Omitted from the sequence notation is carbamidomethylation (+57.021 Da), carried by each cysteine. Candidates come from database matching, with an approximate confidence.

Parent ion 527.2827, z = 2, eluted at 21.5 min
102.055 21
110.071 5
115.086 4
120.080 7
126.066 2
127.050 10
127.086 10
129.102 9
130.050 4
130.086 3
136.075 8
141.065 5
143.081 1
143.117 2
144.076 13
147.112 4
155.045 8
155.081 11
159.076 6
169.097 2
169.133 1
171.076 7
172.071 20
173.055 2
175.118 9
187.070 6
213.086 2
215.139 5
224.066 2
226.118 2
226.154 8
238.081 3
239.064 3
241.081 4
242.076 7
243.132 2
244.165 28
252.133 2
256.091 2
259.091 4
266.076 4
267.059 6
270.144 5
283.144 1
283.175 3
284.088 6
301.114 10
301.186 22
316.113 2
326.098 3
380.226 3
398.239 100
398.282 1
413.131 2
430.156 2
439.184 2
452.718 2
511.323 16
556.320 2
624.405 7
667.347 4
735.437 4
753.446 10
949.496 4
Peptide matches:
1. NGEEIIPGPK (confidence 99%)
Modified residues: none
Elemental formula: C46H76N12O16
Calculated monoisotopic mass: 1052.5502 Da
Matched intensity: 74%
Backbone bonds with an ion: 8 of 9
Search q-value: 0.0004
Protein match: Myosin-binding protein C, slow-type (MYBPC1, Q00872)
Location: 377-386
Neutral mass: 1052.551 Da
Fragment ions: [(147.11, "y1"), (244.17, "y2"), (301.19, "y3"), (398.24, "y4"), (511.32, "y5"), (624.41, "y6"), (753.45, "y7"), (172.07, "b2"), (301.11, "b3"), (430.16, "b4"), (129.10, "y1-H2O"), (130.09, "y1-NH3"), (226.15, "y2-H2O"), (283.18, "y3-H2O"), (380.23, "y4-H2O"), (735.44, "y7-H2O"), (155.05, "b2-NH3"), (284.09, "b3-NH3"), (413.13, "b4-NH3"), (144.08, "a2"), (127.09, "internal PG-CO"), (155.08, "internal PG"), (159.08, "internal GE-CO"), (187.07, "internal GE"), (215.14, "internal EI-CO"), (241.08, "internal EE-H2O"), (243.13, "internal EI"), (252.13, "internal PGP"), (259.09, "internal EE"), (316.11, "internal GEE"), (102.06, "imm(E)")]

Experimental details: The sample originates from Homo sapiens. Recorded for this sample: material: normal palmar fascia explant tissue; clinical group: normal (carpal tunnel surgery control). Protease used: trypsin. Instrument | Q Exactive.